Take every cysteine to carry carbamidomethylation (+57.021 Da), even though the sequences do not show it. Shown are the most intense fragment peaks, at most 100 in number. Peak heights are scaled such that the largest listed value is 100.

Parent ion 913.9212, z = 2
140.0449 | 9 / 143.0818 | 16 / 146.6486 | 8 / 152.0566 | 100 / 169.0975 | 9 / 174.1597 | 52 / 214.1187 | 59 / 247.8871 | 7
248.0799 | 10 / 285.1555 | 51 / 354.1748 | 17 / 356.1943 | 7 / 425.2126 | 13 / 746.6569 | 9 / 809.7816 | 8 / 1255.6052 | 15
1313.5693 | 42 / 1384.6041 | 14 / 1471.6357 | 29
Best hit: AAAAASAVN(-17.03)DYYGTWGQK
Assignment confidence: 25%
Alternatives: AAAAASAVNDYYGTWGQ(-17.03)K (prob. 10%); anything else (prob. 65%)
Too few site-determining ions to place the modification firmly.
Neutral mass: 1825.828 Da
Ions assigned (first sequence): 1313.57 (y11) | 1384.60 (y12) | 1471.64 (y13) | 143.08 (b2) | 214.12 (b3) | 285.16 (b4) | 356.19 (b5) | 425.21 (b6-H2O)

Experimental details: Organism: Caenorhabditis elegans. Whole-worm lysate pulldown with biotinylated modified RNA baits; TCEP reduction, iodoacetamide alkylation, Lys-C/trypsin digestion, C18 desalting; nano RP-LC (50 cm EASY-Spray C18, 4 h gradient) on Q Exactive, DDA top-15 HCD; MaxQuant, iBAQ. Sample conditions: material: whole worm lysate, RNA bait pulldown; time: gravid adult; medium: NGM plates with E. coli HB101. The proteins were cleaved with trypsin. Instrument for these spectra: Q Exactive. Where isotope peaks gave a fragment's charge, it was converted to its singly charged m/z.